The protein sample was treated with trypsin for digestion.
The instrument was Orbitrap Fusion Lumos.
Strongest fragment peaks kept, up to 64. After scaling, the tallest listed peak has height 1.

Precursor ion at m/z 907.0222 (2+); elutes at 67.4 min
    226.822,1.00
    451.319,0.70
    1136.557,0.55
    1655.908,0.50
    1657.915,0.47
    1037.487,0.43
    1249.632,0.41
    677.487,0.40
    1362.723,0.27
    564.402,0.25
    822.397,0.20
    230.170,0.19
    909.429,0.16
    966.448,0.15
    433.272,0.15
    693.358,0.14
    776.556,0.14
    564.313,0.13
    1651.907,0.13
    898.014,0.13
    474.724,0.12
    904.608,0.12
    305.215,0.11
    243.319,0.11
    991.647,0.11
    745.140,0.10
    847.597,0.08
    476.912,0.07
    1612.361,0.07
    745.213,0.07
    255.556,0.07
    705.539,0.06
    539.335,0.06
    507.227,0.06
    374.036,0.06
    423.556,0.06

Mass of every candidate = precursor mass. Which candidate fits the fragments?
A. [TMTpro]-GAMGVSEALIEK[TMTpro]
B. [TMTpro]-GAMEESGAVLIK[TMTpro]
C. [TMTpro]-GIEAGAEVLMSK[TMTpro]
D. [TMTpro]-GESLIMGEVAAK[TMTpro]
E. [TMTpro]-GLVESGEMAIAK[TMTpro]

B
Matched b and y fragment ions: 4 for A, 17 for B, 2 for C, 2 for D and 2 for E.

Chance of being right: 0.99
Identified fragments:
- 451.319: y1
- 564.402: y2
- 677.487: y3
- 776.556: y4
- 847.597: y5
- 904.608: y6
- 991.647: y7
- 433.272: b2
- 564.313: b3
- 693.358: b4
- 822.397: b5
- 909.429: b6
- 966.448: b7
- 1037.487: b8
- 1136.557: b9
- 1249.632: b10
- 1362.723: b11
- 898.014: precursor-H2O^2
- 305.215: cleaved tag